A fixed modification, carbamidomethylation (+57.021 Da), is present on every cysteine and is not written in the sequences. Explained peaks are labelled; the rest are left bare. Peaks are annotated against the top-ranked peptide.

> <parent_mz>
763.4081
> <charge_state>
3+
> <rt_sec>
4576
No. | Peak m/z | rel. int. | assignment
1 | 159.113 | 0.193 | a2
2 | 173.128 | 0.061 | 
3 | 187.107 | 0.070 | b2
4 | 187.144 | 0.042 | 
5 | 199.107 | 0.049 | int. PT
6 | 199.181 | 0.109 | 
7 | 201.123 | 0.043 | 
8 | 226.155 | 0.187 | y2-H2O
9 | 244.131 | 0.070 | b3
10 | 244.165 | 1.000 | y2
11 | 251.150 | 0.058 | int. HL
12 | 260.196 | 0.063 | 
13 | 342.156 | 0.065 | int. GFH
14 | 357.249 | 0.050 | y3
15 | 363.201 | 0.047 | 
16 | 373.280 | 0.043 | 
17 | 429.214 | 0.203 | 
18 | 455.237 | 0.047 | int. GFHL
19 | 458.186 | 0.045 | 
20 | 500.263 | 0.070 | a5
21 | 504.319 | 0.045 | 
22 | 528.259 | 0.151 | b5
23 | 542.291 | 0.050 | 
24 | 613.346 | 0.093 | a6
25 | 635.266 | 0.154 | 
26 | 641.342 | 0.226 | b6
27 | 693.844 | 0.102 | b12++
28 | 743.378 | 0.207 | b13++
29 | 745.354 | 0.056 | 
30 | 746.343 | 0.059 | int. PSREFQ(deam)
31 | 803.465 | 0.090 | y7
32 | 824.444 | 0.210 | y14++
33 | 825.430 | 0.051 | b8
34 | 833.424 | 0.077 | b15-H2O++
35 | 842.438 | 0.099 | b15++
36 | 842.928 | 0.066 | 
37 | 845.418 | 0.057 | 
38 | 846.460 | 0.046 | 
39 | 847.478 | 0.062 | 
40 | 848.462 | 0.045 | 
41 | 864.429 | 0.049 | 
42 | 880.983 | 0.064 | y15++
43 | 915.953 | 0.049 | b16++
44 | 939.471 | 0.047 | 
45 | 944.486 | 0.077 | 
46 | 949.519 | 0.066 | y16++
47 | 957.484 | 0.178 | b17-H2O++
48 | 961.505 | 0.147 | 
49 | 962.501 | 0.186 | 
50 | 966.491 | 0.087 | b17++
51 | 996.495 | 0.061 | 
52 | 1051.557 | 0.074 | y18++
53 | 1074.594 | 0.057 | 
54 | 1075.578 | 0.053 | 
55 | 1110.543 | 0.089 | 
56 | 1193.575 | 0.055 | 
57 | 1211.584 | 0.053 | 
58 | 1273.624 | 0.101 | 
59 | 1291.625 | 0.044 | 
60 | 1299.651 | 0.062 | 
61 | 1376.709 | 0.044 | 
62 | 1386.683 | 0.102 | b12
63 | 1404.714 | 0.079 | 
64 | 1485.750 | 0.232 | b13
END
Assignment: SVGFHLPSREFQ(deam)VPTFTIPK - 90%
Elemental formula: C108H162N26O29; Intensity explained: 63%; From protein: Apolipoprotein B-100 (APOB, P04114); Residues: 1325-1344; Species: Homo sapiens

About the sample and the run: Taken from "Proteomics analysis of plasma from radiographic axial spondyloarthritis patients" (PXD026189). Sample: Homo sapiens. Sample conditions: material: depleted plasma; treatment: adalimumab; clinical group: axial spondyloarthritis, non-responder. Cleavage enzyme: trypsin. Instrument = Q Exactive HF.